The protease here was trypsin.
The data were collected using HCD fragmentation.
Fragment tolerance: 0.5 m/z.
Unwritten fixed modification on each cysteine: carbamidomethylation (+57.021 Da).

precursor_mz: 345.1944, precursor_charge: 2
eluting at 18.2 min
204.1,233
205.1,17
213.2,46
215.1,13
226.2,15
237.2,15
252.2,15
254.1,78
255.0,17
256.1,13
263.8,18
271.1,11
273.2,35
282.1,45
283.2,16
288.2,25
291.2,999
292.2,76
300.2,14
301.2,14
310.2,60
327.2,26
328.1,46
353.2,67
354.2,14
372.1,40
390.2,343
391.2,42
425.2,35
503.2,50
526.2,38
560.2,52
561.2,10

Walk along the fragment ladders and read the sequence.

Converting the precursor at m/z 345.1944 (2+) to neutral mass gives 688.374 Da.

The y-ion series, read from the C-terminus, with a start of 19.018 (water plus a proton):
y2 204.1: +185.1 = a mass that would fit A + N, or G + K/Q
y3 291.2: +87.1 = S
y4 390.2: +99.0 = V
y5 503.2: +113.0 = L/I
y6 560.2: +57.0 = G
How far from the last y ion to MH+? 129.2 = E

From these steps alone: EGLVS[185.1 Da]. Read L as L or I.

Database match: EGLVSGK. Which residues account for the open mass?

- GK: calculated 185.116, observed 185.1
Total: 688.376 Da calculated, 688.374 Da from the precursor.

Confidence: firm, 99%
Peak annotations: {"204.1": "y2", "273.2": "y3-H2O", "282.1": "b3-H2O", "291.2": "y3", "372.1": "y4-H2O", "390.2": "y4", "391.2": "y4 iso1", "503.2": "y5", "560.2": "y6", "561.2": "y6 iso1"}